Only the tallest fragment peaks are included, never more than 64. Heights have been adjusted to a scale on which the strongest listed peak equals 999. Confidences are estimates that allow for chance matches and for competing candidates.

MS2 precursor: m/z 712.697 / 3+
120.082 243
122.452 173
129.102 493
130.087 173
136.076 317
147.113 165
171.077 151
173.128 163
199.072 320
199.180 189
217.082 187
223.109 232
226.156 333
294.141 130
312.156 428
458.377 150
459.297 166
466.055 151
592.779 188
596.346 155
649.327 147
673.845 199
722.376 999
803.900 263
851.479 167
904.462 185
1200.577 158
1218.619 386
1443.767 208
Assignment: ESILSYPKDFTC[+57.0215]VHQALK
Chance of being right: 0.90
Also possible: none in contention
Mods: carbamidomethylation on C12
Calculated monoisotopic mass: 2135.0721 Da
Matched intensity: 67%
Cleavages seen: 7 of 17
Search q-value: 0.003
Source protein: Plasma protease C1 inhibitor (SERPING1, P05155)
Protein positions: 194-211
Observed mass: 2135.069 Da
Termini: one end was not made by the enzyme
Stretches of unproven order: E1-S2, I3-S5, K8-V13, Q15-L17
Assignments: y12^2 at 722.38, y1-H2O at 129.10, b3-H2O at 312.16, int PK at 226.16, b2-H2O at 199.07, imm Y at 136.08, y13^2 at 803.90, imm F at 120.08, y12 at 1443.77, y11^2 at 673.85, b2 at 217.08, y1-NH3 at 130.09, y4 at 459.30, y1 at 147.11, y10-H2O at 1200.58, y5 at 596.35

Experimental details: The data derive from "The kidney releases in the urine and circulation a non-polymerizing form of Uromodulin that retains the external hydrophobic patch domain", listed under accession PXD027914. The sample analysed here came from Homo sapiens. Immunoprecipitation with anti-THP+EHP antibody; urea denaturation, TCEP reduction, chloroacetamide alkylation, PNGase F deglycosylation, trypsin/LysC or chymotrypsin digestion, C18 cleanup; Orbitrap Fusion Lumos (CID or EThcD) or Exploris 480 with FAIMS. Sample conditions: material: urine; method: Orbitrap Exploris 480, FAIMS 3 compensation voltages, 180 min gradient. Digest: trypsin. The technique used to fragment the peptides was HCD.